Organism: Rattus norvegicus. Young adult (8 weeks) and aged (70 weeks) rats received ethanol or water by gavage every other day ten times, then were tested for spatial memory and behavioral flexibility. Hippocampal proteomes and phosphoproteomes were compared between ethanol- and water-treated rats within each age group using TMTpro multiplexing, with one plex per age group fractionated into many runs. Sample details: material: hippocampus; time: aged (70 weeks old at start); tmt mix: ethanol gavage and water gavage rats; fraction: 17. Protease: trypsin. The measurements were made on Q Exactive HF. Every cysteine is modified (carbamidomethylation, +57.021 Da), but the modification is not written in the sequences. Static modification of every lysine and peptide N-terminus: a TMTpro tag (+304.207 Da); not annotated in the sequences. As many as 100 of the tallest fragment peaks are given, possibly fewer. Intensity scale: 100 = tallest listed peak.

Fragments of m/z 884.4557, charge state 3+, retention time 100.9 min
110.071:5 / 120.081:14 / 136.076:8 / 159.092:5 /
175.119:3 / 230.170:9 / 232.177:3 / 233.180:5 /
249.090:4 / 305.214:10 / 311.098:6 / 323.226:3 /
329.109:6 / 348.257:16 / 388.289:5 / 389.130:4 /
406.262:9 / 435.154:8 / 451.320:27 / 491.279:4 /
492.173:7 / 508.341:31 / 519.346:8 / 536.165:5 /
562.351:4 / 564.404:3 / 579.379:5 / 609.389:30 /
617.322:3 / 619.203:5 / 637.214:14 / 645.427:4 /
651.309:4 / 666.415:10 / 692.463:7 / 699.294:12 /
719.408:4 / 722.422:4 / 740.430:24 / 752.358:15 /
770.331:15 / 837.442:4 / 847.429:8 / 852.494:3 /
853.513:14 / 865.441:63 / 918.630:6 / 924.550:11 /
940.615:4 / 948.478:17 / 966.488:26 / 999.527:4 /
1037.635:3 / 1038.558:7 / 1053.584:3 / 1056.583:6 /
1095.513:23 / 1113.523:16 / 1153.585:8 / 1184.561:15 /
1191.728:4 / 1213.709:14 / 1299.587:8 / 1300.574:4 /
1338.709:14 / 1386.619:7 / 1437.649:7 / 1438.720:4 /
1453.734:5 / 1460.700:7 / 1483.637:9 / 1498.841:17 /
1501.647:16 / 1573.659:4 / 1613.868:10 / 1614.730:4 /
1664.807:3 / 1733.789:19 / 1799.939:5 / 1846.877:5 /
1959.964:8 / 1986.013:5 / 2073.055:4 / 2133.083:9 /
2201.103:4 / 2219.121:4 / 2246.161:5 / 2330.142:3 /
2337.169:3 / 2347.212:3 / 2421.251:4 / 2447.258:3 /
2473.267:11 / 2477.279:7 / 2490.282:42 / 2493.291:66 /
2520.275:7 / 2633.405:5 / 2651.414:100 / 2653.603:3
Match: ADCTITM[+15.9949]ADSDLLALMTGK, probability 99%
Mods: oxidation on M7
Theoretical neutral mass: 2650.3513 Da
Explained intensity: 40%
Observed mass: 2650.345 Da
Marked peaks:
305.214 intact tag
348.257 a1
389.130 int ADSD
435.154 int TM[+15.9949]AD
451.320 y1
491.279 b2
508.341 y2
609.389 y3
651.309 b3
722.422 y4-H2O
740.430 y4
752.358 b4
837.442 a5
847.429 b5-H2O
853.513 y5
865.441 b5
924.550 y6
948.478 b6-H2O
966.488 b6
1037.635 y7
1095.513 b7-H2O
1113.523 b7
1184.561 b8
1299.587 b9
1386.619 b10
1437.649 b11-CH4SO
1483.637 b11-H2O
1501.647 b11
1614.730 b12